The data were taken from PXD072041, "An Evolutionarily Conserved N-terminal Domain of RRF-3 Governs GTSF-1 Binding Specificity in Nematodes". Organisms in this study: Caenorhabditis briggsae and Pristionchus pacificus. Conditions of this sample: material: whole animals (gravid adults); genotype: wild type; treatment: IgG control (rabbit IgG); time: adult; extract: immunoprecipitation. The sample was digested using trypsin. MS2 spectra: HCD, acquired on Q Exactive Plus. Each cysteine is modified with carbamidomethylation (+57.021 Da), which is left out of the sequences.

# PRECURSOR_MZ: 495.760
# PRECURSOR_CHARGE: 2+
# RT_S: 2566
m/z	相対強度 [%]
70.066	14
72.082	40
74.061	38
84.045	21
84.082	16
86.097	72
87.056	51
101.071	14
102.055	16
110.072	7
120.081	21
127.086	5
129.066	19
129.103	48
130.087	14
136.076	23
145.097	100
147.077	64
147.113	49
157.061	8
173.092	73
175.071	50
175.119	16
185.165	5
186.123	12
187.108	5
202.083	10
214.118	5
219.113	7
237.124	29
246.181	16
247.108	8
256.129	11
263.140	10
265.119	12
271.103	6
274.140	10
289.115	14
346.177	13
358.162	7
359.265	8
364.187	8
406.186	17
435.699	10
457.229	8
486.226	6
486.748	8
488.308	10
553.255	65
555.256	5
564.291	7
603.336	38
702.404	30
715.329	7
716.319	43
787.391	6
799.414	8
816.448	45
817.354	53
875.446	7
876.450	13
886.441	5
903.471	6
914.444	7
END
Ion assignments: 86.097: Imm-L/I; 147.077: a2; 87.056: Imm-N; 175.071: b2; 147.113: y1; 129.103: y1-H2O; 816.448: y7; 72.082: Imm-V; 603.336: y5; 702.404: y6; 84.045: Imm-E-H2O; 246.181: y2; 102.055: Imm-E; 84.082: Imm-K-NH3; 130.087: y1-NH3; 289.115: b3; 488.308: y4; 799.414: y7-NH3; 359.265: y3; 457.229: internal VDEL; 157.061: b2-H2O; 358.162: internal DEL; 903.471: y8; 271.103: b3-H2O
Likeliest peptide: SSNVDELVK, very high
Molecular formula: C41H71N11O17
Monoisotopic mass: 989.5029 Da
Intensity explained: 47%
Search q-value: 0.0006
From protein: Gop-3 (WBGene00108178, A0A2A6BWA2)
Observed mass: 989.505 Da